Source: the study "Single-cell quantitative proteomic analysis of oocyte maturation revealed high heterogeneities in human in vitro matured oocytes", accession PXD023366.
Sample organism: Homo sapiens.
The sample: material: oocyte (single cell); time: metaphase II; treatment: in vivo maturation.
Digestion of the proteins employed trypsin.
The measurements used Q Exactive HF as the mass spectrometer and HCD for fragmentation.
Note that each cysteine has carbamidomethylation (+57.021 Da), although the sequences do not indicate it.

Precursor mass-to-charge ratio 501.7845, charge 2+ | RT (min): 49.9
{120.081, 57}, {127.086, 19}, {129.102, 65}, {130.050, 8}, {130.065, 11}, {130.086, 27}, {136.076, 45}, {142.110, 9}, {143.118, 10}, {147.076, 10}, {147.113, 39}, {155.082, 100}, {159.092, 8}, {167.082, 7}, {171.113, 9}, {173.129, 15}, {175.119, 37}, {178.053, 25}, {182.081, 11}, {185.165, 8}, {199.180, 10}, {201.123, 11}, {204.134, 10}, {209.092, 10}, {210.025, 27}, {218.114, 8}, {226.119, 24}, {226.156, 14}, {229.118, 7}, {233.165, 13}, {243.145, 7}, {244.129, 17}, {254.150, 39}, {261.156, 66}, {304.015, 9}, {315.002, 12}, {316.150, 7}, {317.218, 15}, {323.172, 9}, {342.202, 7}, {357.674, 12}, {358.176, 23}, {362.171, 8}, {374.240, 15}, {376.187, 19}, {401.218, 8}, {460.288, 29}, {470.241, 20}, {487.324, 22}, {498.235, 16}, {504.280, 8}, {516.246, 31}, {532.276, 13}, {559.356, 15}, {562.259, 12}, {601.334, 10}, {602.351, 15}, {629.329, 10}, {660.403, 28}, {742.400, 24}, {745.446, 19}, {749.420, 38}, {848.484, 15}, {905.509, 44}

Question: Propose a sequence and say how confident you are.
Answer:
  PGVFDLINK, probability 99%

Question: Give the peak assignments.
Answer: 147.113 y1, 261.156 y2, 374.240 y3, 487.324 y4, 602.351 y5, 749.420 y6, 848.484 y7, 905.509 y8, 155.082 b2, 254.150 b3, 401.218 b4, 516.246 b5, 629.329 b6, 129.102 y1-H2O, 130.086 y1-NH3, 243.145 y2-H2O, 244.129 y2-NH3, 498.235 b5-H2O, 127.086 a2, 226.156 a3, 601.334 a6, 201.123 int(DL-CO), 229.118 int(DL), 342.202 int(DLI), 362.171 int(VFD), 376.187 int(FDL), 120.081 imm. F

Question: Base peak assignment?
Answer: For m/z 155.082, the assignment is b2: the first 2 residues (PG), charge 1+.

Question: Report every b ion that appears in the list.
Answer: b2, b3, b4, b5 and b6.

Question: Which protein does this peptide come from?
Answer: Enoyl-CoA delta isomerase 2 (ECI2, O75521), residues 82 to 90.

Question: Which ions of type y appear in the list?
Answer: y1, y2, y3, y4, y5, y6, y7 and y8.